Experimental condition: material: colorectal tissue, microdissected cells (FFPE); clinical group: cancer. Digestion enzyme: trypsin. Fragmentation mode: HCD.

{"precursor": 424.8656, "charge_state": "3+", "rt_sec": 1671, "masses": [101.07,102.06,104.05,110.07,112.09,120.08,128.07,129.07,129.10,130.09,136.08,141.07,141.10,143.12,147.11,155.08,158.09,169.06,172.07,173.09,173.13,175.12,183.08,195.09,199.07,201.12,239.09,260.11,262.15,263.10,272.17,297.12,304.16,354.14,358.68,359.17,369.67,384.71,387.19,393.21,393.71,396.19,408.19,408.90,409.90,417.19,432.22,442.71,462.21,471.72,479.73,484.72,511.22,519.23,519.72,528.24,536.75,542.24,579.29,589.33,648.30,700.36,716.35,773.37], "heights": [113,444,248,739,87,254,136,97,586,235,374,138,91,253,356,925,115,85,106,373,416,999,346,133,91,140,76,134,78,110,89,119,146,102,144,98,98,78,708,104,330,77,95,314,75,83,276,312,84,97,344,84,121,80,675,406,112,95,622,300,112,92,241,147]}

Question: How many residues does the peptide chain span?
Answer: 11 residues in total.

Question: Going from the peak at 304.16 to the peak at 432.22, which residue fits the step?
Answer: The step is 128.06; glutamine (Q) has residue mass 128.06 and matches it.

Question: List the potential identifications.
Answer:
  EANGQGHFQER (99%)

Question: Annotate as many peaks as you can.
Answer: 101.07 = immonium Q, 102.06 = a_1, 110.07 = immonium H, 112.09 = immonium R-NH3, 120.08 = immonium F, 158.09 = y_1-NH3, 172.07 = int. NG, 173.09 = a_2, 175.12 = y_1, 183.08 = b_2-H2O, 195.09 = int. GH, 297.12 = b_3-H2O, 304.16 = y_2, 354.14 = b_4-H2O, 358.68 = y_5++, 387.19 = y_6++, 432.22 = y_3, 442.71 = y_7-NH3++, 479.73 = y_8++, 528.24 = y_9-NH3++, 536.75 = y_9++, 542.24 = int. HFQE, 579.29 = y_4, 716.35 = y_5, 773.37 = y_6

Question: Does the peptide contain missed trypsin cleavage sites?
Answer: Zero missed sites.